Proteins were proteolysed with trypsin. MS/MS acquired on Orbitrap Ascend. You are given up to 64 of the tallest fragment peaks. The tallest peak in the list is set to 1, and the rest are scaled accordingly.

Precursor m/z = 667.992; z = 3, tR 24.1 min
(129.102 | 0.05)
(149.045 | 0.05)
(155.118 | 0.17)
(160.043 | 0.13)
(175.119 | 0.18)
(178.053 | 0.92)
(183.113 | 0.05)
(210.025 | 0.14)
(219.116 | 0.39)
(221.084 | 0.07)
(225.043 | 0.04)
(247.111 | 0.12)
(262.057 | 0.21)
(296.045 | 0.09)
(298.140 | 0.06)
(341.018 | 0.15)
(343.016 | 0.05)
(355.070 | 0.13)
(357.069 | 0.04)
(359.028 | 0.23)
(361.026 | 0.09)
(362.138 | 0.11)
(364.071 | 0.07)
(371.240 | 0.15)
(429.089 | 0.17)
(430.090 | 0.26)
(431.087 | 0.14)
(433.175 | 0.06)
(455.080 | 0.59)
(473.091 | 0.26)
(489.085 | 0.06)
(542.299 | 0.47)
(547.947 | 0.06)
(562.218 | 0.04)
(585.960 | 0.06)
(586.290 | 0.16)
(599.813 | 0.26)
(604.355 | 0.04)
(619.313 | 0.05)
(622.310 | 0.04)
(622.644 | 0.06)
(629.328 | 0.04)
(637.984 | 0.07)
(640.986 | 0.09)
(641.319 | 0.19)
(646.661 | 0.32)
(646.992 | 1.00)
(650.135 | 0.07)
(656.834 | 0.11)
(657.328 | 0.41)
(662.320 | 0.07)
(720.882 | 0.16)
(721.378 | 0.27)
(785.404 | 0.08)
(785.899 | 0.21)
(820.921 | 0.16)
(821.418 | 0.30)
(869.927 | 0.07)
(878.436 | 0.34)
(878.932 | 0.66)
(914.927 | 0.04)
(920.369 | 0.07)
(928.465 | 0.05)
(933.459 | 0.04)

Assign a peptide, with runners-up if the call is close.
M[+15.9949]VDAEKNDANIREEPVR
ID confidence: 99%
Other contenders: n/a

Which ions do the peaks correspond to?
m/z 878.932: y15 2+ isotope
m/z 542.299: y9 2+
m/z 219.116: a2
m/z 878.436: y15 2+
m/z 646.661: prec-CH4SO 3+
m/z 821.418: y14 2+ isotope
m/z 721.378: y12 2+ isotope
m/z 599.813: y10 2+
m/z 175.119: y1
m/z 820.921: y14 2+
m/z 720.882: y12 2+
m/z 371.240: y3
m/z 247.111: b2
m/z 362.138: b3
m/z 656.834: y11 2+
m/z 785.404: y13 2+
m/z 662.320: prec-NH3 3+
m/z 869.927: y15-NH3 2+
m/z 298.140: b3-CH4SO
m/z 585.960: y15 3+
m/z 433.175: b4
m/z 183.113: b2-CH4SO
m/z 562.218: b5
m/z 629.328: y5